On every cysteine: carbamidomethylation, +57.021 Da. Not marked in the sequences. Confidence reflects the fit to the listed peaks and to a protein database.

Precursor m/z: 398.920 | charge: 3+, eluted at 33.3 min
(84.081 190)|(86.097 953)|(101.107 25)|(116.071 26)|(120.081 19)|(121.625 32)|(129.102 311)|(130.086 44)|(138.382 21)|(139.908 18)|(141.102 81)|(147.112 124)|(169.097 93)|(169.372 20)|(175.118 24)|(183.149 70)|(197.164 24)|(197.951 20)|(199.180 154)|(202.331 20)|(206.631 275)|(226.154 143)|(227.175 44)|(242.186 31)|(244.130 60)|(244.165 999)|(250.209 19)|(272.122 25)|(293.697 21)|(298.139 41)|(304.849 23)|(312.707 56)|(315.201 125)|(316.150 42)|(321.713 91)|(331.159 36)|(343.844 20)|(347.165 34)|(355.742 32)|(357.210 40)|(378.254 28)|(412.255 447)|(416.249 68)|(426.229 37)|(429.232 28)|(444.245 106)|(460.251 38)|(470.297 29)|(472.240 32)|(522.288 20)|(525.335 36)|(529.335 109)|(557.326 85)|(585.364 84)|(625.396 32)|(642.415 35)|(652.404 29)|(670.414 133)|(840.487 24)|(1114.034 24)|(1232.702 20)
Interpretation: IIKDSLLPAPK
Probability correct: 99%
Formula: C56H99N13O15; Monoisotopic mass: 1193.7384 Da; Intensity explained: 83%; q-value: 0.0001; Source protein: UTP--glucose-1-phosphate uridylyltransferase (ASPBRDRAFT_59659, A0A1L9U4G0); Location: 211-221; Species: Aspergillus brasiliensis; Order taken from the database: none
Identified fragments:
  84.081 Imm-K-NH3
  86.097 Imm-L/I
  101.107 Imm-K
  129.102 y1-H2O
  130.086 y1-NH3
  141.102 internal PA-CO
  147.112 y1
  169.097 internal PA
  199.180 a2
  206.631 y4++
  226.154 y2-H2O
  227.175 b2
  242.186 internal IK
  244.130 internal KD
  244.165 y2
  298.139 internal DSL-H2O
  315.201 y3
  316.150 internal DSL
  331.159 internal KDS
  357.210 internal IKD
  412.255 y4
  429.232 internal DSLL
  444.245 internal IKDS
  470.297 b4
  525.335 y5
  529.335 a5
  557.326 b5
  642.415 a6
  652.404 b6-H2O
  670.414 b6
  840.487 y8

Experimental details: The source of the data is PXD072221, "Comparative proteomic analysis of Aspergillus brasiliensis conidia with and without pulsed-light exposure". Sample origin: Aspergillus brasiliensis CBS 101740. Sample details: strain: CBS 101740; material: conidia; treatment: pulsed light; dose: 1.24 J/cm2. The digestion used trypsin. The peptides were measured on Q Exactive HF.